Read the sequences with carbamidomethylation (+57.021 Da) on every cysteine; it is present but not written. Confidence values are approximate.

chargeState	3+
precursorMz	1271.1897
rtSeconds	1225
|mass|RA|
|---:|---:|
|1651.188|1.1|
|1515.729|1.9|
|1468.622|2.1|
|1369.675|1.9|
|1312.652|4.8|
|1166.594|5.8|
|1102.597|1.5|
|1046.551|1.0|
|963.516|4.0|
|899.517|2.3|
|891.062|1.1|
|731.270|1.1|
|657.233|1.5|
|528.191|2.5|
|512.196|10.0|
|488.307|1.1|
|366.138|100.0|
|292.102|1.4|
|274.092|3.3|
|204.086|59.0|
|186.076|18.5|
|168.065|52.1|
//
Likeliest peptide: no peptide assigned

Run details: Digestion: trypsin. Ion dissociation was performed by HCD.